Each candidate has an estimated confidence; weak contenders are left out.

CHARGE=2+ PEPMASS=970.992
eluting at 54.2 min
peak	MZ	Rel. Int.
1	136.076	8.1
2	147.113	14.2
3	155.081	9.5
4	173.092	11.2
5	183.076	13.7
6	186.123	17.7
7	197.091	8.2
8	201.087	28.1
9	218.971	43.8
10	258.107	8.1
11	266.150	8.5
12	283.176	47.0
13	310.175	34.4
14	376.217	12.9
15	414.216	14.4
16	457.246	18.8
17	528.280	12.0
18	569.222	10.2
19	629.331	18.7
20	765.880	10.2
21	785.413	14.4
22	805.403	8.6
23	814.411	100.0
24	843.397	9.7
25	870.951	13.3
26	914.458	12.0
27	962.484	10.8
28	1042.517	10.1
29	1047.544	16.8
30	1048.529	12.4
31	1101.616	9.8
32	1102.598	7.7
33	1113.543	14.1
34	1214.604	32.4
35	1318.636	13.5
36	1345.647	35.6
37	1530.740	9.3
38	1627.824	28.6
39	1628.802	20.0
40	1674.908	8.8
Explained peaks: 147.11 (y1) | 310.18 (y2) | 457.25 (y3) | 528.28 (y4) | 629.33 (y5) | 785.41 (y7) | 914.46 (y8) | 1042.52 (y9) | 1113.54 (y10) | 1214.60 (y11) | 1345.65 (y12) | 1530.74 (y13) | 765.88 (y13++) | 1627.82 (y14) | 814.41 (y14++) | 870.95 (y15++) | 201.09 (b2) | 805.40 (y14-H2O++) | 183.08 (b2-H2O) | 173.09 (a2) | 962.48 (p-NH3++) | 258.11 (int(QE)) | 283.18 (int(PK[Carbamidomethyl])) | 414.22 (int(PK[Carbamidomethyl]M)) | 136.08 (immonium Y)
Candidate: EALPK[Carbamidomethyl]MTAQEGVTAFYK
Est. probability: 90%
PTMs: carbamidomethylation on K5
Theoretical neutral mass: 1939.9713 Da
Intensity explained: 72%
Protein match: Phosphate carrier protein, mitochondrial (Mpcp1, Q7JUS9)
Protein positions: 212-228
Organism: Drosophila melanogaster
Measured neutral mass: 1939.969 Da

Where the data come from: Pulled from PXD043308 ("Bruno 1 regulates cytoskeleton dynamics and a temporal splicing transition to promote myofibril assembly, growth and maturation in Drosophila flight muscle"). Source organism: Drosophila melanogaster. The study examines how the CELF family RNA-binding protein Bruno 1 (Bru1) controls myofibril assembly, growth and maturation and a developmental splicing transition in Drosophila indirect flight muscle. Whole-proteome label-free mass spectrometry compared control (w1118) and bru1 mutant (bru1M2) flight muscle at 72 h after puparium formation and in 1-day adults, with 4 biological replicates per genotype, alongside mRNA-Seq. The sample: material: flight muscle. The protease used was trypsin. Data were collected with HCD fragmentation on Q Exactive HF.